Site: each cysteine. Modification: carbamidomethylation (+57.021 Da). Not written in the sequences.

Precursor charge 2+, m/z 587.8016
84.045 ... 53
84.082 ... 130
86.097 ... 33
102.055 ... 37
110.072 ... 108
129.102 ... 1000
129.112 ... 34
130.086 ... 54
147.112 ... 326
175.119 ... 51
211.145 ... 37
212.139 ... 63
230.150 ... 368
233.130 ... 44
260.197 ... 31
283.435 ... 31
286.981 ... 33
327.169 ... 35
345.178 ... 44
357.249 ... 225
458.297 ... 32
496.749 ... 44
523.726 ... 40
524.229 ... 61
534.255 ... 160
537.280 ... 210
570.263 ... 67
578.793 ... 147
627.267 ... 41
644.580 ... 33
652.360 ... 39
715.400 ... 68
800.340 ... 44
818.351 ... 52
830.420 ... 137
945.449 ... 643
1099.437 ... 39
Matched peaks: y1+ +K = 147.112, y2+ +I = 260.197, y3+ +P = 357.249, y4+ +T = 458.297, y7+ +EGA = 715.400, y8+ +D = 830.420, y9+ +D = 945.449, y10++ +K = 537.280, b2+ +TK = 230.150, b3+ +D = 345.178, b8+ = 818.351, y1-H2O+ = 129.102, y1-NH3+ = 130.086, b2-H2O+ = 212.139, b3-H2O+ = 327.169, b8-H2O+ = 800.340, p-H2O++ = 578.793, int(PI) = 211.145, immonium E-H2O = 84.045, immonium K-NH3 = 84.082, immonium L/I = 86.097, immonium E = 102.055
Plausible peptides:
  TKDDEGATPIK (99%)
Formula: C49H83N13O20
Mass error: +0.8 ppm
Protein match: Ubiquitin carboxyl-terminal hydrolase 34 (USP34, Q70CQ2)
Residues: 3343-3353
Order taken from the database: E5-A7

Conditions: The sample analysed here came from Homo sapiens. enzyme=trypsin. Peptides were fragmented with HCD.